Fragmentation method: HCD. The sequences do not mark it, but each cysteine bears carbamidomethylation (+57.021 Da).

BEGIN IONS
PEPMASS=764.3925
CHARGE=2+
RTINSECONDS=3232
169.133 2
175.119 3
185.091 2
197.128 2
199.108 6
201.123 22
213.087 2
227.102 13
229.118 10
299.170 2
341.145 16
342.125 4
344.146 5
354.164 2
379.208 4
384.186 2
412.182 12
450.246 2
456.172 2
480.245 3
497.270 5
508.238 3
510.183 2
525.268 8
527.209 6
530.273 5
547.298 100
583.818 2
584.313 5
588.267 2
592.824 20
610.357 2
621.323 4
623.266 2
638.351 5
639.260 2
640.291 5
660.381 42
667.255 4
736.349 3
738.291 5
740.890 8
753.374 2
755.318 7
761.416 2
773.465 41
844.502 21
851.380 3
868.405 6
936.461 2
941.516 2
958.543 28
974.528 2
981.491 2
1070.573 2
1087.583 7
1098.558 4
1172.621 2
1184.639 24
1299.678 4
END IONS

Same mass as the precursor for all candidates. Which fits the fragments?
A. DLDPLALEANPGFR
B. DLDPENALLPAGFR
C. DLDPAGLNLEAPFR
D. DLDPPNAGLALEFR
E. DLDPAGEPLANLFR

(B)

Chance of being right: 99%
Annotated peaks: {"547.298": "y5+", "660.381": "y6+", "773.465": "y7+", "958.543": "y9+", "1184.639": "y11+", "201.123": "a2+", "844.502": "y8+", "592.824": "y11++", "341.145": "int PEN", "227.102": "int PE", "412.182": "int PENA", "229.118": "b2+", "525.268": "int PENAL", "755.318": "b7+", "1087.583": "y10+", "199.108": "int PE-CO", "868.405": "b8+", "738.291": "b7-NH3+", "344.146": "b3+", "530.273": "y5-NH3+", "638.351": "int PENALL", "584.313": "y11-NH3++", "667.255": "b6-NH3+", "379.208": "y3+", "1299.678": "y12+", "175.119": "y1+", "851.380": "b8-NH3+", "299.170": "int NAL", "456.172": "int DPEN", "981.491": "b9+", "450.246": "y4+", "213.087": "int DP", "941.516": "y9-NH3+", "1070.573": "y10-NH3+", "583.818": "y11-H2O++", "185.091": "int DP-CO"}